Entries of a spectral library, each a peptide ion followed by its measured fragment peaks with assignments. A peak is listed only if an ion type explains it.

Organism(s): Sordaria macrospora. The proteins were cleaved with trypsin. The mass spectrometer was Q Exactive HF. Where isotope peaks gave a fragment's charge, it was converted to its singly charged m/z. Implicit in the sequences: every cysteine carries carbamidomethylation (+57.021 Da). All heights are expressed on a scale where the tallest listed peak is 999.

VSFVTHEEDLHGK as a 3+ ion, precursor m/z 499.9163
1065.500:999 y9,
964.452:891 y8,
110.072:631 immonium H,
1398.670:508 y12,
159.113:472 a2,
204.135:468 y2,
120.081:447 immonium F,
827.390:401 y7,
129.103:374 y1-H2O,
1164.567:356 y10,
1311.632:344 y11,
187.108:340 b2,
454.279:250 y4,
341.194:249 y3,
1047.481:158 y9-H2O,
698.345:147 y6,
186.124:122 y2-H2O,
147.113:113 y1,
690.833:111 y12-H2O^2+,
809.381:108 y7-H2O,
130.087:89 y1-NH3
Probability: 0.99

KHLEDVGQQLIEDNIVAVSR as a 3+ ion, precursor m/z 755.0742
1002.523:999 y9,
1035.524:859 b9,
1115.608:649 y10,
531.327:597 y5,
1148.608:583 b10,
873.481:437 y8,
907.469:429 b8,
432.258:302 y4,
758.454:286 y7,
722.387:204 b6,
1018.499:172 b9-NH3,
262.152:141 y2,
644.410:134 y6,
1228.688:121 y11,
623.314:107 b5,
779.402:98 b7,
361.221:90 y3,
985.501:90 y9-NH3,
186.088:84 int. GQ,
175.119:77 y1,
379.246:71 b3,
1007.525:67 a9,
984.510:64 y9-H2O,
266.162:58 b2,
314.146:56 int. GQQ,
890.436:56 b8-NH3,
1619.796:55 b14,
243.134:54 int. LE,
472.205:52 int. IEDN,
1098.573:52 y10-NH3,
508.293:46 b4,
631.354:41 b11^2+,
245.124:40 y2-NH3,
704.372:39 b6-H2O,
215.140:34 int. LE-CO,
866.942:34 b15^2+,
605.302:33 b5-H2O,
187.108:32 int. VS,
358.163:31 int. LED,
1131.574:30 b10-NH3
Probability: 0.99